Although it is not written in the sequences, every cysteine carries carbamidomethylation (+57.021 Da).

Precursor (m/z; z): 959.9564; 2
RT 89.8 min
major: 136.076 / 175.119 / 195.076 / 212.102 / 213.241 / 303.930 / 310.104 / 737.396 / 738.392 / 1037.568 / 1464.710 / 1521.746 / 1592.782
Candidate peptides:
  NPDAGPSQ(deam)DWLGFVASTR (80%)
  something unlisted (20%)
Measured neutral mass: 1917.898 Da
Fragment ions: b_2+ at 212.102, y_13+ at 1464.710, y_14+ at 1521.746, y_15+ at 1592.782, b_2-NH3+ at 195.076, y_1+ at 175.119, b_3-NH3+ at 310.104, y_7+ at 737.396

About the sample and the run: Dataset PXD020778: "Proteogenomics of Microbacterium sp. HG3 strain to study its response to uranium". The sample was prepared from Microbacterium sp. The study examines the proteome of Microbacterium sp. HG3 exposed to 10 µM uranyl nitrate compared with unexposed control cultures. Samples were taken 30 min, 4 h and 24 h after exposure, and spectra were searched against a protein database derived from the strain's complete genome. Sample conditions: strain: HG3. Protease for the digest: trypsin. Acquired on Q Exactive HF.